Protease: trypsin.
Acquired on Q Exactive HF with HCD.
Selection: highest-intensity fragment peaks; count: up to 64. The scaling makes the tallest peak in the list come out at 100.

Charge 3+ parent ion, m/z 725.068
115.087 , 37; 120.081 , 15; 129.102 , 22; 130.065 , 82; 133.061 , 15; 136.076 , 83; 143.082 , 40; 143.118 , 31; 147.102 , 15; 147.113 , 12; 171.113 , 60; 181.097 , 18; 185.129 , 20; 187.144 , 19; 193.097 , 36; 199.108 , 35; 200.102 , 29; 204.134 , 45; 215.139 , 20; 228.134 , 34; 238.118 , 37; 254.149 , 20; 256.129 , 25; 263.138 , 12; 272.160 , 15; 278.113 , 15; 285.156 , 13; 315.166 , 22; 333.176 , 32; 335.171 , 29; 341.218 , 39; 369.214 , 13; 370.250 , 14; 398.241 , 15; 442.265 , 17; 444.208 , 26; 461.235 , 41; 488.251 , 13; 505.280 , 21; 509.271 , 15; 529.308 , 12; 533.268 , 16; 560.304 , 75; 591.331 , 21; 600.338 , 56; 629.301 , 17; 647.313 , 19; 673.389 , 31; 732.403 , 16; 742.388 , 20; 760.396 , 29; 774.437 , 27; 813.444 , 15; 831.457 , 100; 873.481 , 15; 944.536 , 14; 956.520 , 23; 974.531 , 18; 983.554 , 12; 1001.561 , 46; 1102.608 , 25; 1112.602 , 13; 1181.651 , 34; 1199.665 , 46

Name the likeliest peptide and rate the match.
AAGYGLGGILTPTGLGTIVQEGK, probability 0.99

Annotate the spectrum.
147.113 [y1]; 204.134 [y2]; 333.176 [y3]; 461.235 [y4]; 560.304 [y5]; 673.389 [y6]; 774.437 [y7]; 831.457 [y8]; 944.536 [y9]; 1001.561 [y10]; 1102.608 [y11]; 1199.665 [y12]; 600.338 [y12++]; 143.082 [b2]; 200.102 [b3]; 533.268 [b6]; 647.313 [b8]; 760.396 [b9]; 873.481 [b10]; 974.531 [b11]; 129.102 [y1-H2O]; 315.166 [y3-H2O]; 444.208 [y4-NH3]; 813.444 [y8-H2O]; 983.554 [y10-H2O]; 1181.651 [y12-H2O]; 591.331 [y12-H2O++]; 629.301 [b8-H2O]; 742.388 [b9-H2O]; 956.520 [b11-H2O]; 115.087 [a2]; 505.280 [a6]; 732.403 [a9]; 143.118 [internal-GL-CO]; 171.113 [internal-GL]; 181.097 [internal-TP-H2O]; 187.144 [internal-LT-CO]; 199.108 [internal-TP]; 215.139 [internal-LT]; 228.134 [internal-VQ]; 238.118 [internal-PTG-H2O]; 254.149 [internal-TGL-H2O]; 256.129 [internal-PTG]; 272.160 [internal-TGL]; 278.113 [internal-GYG]; 285.156 [internal-GLGG]; 341.218 [internal-IVQ]; 369.214 [internal-PTGL]; 442.265 [internal-TIVQ]; 136.076 [imm Y]

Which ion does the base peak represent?
At m/z 831.457 the ion is y8, which denotes the last 8 residues (GTIVQEGK), charge 1+.

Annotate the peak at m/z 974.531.
m/z 974.531: b11, the first 11 residues (AAGYGLGGILT), charge 1+.

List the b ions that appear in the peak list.
b2, b3, b6, b8, b9, b10 and b11.